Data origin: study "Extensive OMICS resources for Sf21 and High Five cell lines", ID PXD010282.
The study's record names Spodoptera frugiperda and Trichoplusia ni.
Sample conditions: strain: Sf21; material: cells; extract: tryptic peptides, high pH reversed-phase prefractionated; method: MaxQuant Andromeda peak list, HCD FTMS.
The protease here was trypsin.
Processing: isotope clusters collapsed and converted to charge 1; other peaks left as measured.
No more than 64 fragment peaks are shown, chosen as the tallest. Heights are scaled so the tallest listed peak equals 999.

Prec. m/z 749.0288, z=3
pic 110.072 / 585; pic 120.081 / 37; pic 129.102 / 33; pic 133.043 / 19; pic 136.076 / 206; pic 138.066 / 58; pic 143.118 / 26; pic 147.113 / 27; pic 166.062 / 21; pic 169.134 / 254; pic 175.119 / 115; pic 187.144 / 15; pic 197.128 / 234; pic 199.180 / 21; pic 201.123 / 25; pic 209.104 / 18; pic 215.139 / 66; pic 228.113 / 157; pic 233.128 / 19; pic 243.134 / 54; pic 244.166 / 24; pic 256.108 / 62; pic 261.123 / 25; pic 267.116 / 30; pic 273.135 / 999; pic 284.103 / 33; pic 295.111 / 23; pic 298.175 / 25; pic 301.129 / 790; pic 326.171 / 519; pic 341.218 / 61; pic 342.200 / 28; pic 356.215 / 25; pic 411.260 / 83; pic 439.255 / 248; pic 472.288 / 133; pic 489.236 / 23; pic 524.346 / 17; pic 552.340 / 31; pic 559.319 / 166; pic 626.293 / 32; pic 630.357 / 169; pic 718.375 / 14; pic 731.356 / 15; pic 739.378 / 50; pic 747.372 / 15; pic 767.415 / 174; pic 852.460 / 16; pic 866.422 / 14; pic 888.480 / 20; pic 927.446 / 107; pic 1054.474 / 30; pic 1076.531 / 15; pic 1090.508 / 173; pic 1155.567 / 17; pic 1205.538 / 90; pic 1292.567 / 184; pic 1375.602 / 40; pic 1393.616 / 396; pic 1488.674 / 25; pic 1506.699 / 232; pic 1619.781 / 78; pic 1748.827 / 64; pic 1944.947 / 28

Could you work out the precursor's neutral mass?
It comes to 2244.065 Da, via (m/z − 1.00728) × 3.

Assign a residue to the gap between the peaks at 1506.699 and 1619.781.
Between the peaks lies a gap of 113.082, matching leucine or isoleucine (L/I), for which the residue mass is 113.084.

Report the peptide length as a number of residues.
19 residues.

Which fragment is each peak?
y1+ +R (175.119), y4+ +PSI (472.288), y5+ +S (559.319), y6+ +A (630.357), y7+ +H (767.415), y8+ +C[Carbamidomethyl] (927.446), y9+ +Y (1090.508), y10+ +D (1205.538), y11+ +S (1292.567), y12+ +T (1393.616), y13+ +I (1506.699), y14+ +I (1619.781), y15+ +E (1748.827), y17+ +PV (1944.947), b2+ +HY (301.129), b5+ +PVE (626.293), b6+ +I (739.378), b7+ +I (852.460), b10+ +TSD (1155.567), y12-H2O+ (1375.602), a2+ (273.135), int PV-CO (169.134), int IT-CO (187.144), int PV (197.128), int SI (201.123), int HA (209.104), int IT (215.139), int YP-CO (233.128), int EI (243.134), int YP (261.123), int PSI (298.175), int PVE (326.171), int VEI (342.200), int EII (356.215), int PVEI (439.255), int YPVE (489.236), int PVEII (552.340), imm. H (110.072), imm. C(cam) (133.043), imm. Y (136.076)

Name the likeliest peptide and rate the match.
HYPVEIITSDYC[Carbamidomethyl]HASPSIR
Est. probability: 99%

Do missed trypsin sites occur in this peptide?
Zero missed sites.